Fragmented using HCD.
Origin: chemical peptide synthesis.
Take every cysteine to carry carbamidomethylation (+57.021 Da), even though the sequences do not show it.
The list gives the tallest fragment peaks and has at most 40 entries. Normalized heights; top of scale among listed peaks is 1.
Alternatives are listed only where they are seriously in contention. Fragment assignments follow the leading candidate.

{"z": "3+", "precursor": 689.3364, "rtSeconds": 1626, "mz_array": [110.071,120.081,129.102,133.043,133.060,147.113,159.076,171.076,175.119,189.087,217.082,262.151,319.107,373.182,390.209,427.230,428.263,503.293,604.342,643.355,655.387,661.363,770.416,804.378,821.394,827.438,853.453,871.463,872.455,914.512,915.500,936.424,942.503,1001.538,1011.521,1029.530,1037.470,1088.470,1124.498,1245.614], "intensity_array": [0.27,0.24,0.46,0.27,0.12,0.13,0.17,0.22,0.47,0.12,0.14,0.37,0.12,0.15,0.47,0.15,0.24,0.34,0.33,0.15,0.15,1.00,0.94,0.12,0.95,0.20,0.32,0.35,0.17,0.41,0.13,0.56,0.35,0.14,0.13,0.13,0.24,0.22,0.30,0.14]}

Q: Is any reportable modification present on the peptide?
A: Nope.

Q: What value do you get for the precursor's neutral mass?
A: Neutral mass = 3 × (m/z − 1.00728) = 2064.987 Da.

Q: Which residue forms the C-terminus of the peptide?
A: R, arginine.

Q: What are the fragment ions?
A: y1 175.119 | y2 262.151 | y3 390.209 | y4 503.293 | y5 604.342 | y6 661.363 | y7 821.394 | y8 936.424 | y9 1037.470 | y10 1124.498 | b2 159.076 | b4 428.263 | b6 655.387 | b7 770.416 | b8 871.463 | b9 942.503 | b10 1029.530 | b12 1245.614 | y3-17 373.182 | y6-18 643.355 | b8-18 853.453 | b8-18^2 427.230 | b10-18 1011.521 | a9 914.512 | a10 1001.538 | internal-ST-18 171.076 | internal-ST 189.087 | internal-DT 217.082 | internal-CGT 319.107 | immonium C(cam) 133.043

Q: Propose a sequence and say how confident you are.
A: GTLRLNDTASTDCGTLQSR
Est. probability: 0.99
Lower-ranked matches: none

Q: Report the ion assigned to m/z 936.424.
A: Peak m/z 936.424 -> y8: the last 8 residues (DCGTLQSR), charge 1+.

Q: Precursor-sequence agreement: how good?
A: Calculation gives m/z 689.3359, hence an error of +0.7 ppm.

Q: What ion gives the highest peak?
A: Identity of m/z 661.363: y6 - the last 6 residues (GTLQSR), charge 1+.